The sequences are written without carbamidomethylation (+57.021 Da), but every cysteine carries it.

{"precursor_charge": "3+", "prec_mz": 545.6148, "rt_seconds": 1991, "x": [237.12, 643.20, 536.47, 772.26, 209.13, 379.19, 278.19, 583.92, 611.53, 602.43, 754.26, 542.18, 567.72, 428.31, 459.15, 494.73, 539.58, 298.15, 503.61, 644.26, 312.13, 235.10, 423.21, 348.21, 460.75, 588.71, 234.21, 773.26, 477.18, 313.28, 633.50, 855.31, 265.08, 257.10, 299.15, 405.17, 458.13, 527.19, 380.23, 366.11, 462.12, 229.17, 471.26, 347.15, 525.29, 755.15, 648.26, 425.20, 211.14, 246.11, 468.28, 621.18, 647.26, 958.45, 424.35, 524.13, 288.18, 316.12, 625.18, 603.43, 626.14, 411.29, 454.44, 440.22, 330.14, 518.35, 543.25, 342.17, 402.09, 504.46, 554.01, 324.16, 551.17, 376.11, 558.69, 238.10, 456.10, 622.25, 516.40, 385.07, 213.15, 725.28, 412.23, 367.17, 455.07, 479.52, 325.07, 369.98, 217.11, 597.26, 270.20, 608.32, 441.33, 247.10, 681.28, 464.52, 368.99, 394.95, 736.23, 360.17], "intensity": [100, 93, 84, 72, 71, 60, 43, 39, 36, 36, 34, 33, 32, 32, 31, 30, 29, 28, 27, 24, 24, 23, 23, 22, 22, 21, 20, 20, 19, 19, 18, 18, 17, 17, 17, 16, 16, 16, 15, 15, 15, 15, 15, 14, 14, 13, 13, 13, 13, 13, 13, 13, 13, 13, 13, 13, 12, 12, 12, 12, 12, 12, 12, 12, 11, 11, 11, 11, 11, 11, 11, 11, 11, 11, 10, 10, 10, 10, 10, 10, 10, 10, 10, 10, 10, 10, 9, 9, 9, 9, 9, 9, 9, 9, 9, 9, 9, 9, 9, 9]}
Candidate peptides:
* AGGAIVPVDPHYPADR, probability 99%
Mods: none
Molecular formula: C73H111N21O22
Share of listed intensity explained: 9%
Backbone bonds with an ion: 7 of 15
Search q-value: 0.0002
Species: Bacillus subtilis
Measured neutral mass: 1633.823 Da
What each peak is:
257.10  b4
428.31  y7^2
458.13  y4
583.92  y10^2
621.18  y5
633.50  y11^2
754.26  y14^2
855.31  y7

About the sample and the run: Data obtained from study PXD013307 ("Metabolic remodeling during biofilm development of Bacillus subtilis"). The material is from Bacillus subtilis subsp. subtilis NCIB 3610 = ATCC 6051 = DSM 10. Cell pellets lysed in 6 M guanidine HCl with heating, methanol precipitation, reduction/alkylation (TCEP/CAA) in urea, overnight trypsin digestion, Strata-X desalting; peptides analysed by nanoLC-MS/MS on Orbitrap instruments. Conditions of this sample: strain: NCIB 3610; material: pellicle biofilm cells; time: 28 h. Peptides were generated by digestion with trypsin. The technique used to fragment the peptides was HCD. Fragment masses are of low resolution, good to about 0.5 m/z.